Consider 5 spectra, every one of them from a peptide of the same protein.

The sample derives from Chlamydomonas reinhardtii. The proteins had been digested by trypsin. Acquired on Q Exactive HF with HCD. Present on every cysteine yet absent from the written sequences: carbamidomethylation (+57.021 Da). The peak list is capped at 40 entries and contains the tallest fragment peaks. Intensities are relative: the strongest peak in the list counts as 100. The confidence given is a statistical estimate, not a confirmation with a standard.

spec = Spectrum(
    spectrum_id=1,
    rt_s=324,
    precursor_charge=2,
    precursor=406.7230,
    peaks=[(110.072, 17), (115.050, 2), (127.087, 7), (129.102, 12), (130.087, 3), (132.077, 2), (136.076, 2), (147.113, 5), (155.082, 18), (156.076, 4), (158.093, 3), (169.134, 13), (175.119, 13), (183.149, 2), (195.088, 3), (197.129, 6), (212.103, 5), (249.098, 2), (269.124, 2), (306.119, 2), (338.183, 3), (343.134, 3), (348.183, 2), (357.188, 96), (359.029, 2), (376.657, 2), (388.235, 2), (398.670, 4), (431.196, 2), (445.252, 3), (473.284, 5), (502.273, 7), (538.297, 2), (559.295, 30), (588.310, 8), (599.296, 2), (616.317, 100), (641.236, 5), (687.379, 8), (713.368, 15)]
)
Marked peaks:
- y8, 616.317
- y9 2+, 357.188
- y7, 559.295
- PG internal, 155.082
- y9, 713.368
- a2, 169.134
- y1, 175.119
- PG-CO internal, 127.087
- y6, 502.273
- b2, 197.129
- PGG internal, 212.103
- y5, 445.252
- y1-NH3, 158.093
- y8-NH3, 599.296
- PGGG internal, 269.124
- y4, 388.235
- GG internal, 115.050
Candidate: VPGGGGGGVR [0.99]

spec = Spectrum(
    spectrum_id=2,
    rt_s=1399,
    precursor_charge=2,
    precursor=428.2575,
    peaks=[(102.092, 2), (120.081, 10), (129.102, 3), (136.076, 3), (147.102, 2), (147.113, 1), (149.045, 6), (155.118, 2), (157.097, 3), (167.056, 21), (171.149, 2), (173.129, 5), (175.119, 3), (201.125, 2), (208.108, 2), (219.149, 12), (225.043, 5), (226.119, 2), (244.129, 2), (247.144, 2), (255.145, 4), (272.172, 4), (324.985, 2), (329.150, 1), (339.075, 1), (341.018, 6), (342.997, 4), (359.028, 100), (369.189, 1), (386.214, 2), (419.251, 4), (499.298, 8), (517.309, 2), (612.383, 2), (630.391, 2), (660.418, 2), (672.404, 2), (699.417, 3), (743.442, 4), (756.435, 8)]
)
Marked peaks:
- y7, 756.435
- y4, 499.298
- y2-NH3, 255.145
- prec-H2O 2+, 419.251
- y2, 272.172
- y1, 175.119
- a2, 129.102
- y6, 699.417
- b2, 157.097
- y3, 386.214
- y5, 612.383
- b3, 244.129
- b3-H2O, 226.119
- y3-NH3, 369.189
Candidate: VGSILNPR [0.99]

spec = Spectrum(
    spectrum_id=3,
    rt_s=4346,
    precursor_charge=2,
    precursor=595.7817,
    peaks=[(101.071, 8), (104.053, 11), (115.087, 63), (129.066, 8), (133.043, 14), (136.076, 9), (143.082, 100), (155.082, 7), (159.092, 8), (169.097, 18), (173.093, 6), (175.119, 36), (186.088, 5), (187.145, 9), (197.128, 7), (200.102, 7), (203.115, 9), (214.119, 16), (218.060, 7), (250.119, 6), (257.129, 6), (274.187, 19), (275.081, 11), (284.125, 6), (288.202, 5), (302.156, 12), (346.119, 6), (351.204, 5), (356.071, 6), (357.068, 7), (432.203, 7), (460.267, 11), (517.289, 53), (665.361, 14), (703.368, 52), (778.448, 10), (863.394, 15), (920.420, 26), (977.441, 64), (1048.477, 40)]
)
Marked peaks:
- b2, 143.082
- y8, 977.441
- a2, 115.087
- y4, 517.289
- y5, 703.368
- y9, 1048.477
- y1, 175.119
- y7, 920.420
- y2, 274.187
- b3, 214.119
- y6, 863.394
- Imm-C(cam), 133.043
- GGC internal, 275.081
- y3, 460.267
- AG internal, 129.066
- Imm-W, 159.092
- AG-CO internal, 101.071
- y6 2+, 432.203
- GC internal, 218.060
- AAG internal, 200.102
- AGGC internal, 346.119
- AGG internal, 186.088
Candidate: AAAGGCWGWVR [0.99]

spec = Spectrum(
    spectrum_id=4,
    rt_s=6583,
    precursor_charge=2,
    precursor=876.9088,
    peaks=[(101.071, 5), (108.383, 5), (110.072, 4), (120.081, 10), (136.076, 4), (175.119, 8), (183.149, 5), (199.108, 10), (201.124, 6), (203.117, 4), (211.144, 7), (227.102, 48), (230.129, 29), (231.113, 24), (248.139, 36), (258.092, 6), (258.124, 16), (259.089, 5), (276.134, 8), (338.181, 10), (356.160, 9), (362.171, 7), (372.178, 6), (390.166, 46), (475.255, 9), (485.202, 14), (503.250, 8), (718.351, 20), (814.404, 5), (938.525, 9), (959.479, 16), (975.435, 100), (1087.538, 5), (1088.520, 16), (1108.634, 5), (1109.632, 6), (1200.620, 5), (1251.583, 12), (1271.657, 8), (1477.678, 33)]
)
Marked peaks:
- y8, 975.435
- PE internal, 227.102
- PEY internal, 390.166
- a2, 248.139
- y12, 1477.678
- y6, 718.351
- y9, 1088.520
- b2-H2O, 258.124
- b4-NH3, 485.202
- y10, 1251.583
- Imm-F, 120.081
- PE-CO internal, 199.108
- y2, 338.181
- b3-NH3, 356.160
- PEYL internal, 503.250
- y1, 175.119
- b2, 276.134
- LP internal, 211.144
- PC internal, 258.092
- a1, 101.071
- LP-CO internal, 183.149
- Imm-Y, 136.076
Candidate: QFPEYLPCPGPEYR [0.99]

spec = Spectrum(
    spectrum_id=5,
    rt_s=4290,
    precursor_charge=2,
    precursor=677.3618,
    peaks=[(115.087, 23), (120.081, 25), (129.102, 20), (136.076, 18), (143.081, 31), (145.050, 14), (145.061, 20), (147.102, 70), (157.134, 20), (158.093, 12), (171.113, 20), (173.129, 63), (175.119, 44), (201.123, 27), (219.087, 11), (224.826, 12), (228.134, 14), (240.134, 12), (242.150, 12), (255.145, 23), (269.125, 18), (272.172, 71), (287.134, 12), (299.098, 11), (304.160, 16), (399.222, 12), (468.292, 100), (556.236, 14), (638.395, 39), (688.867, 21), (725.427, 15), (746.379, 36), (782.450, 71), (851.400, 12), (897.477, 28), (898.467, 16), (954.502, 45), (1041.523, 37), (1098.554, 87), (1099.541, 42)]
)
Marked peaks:
- y4, 468.292
- y12, 1098.554
- y8, 782.450
- y2, 272.172
- y10, 954.502
- y1, 175.119
- y6, 638.395
- y11, 1041.523
- b2, 143.081
- y9, 897.477
- a2, 115.087
- y2-NH3, 255.145
- GS internal, 145.061
- LG internal, 171.113
- y7, 725.427
- y1-NH3, 158.093
- ALG internal, 242.150
Candidate: AALGSGDGSGLPVPR [0.99]

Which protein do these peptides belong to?
TmcB/TmcC TPR repeats domain-containing protein (CHLRE_01g003950v5, A0A2K3E4X2).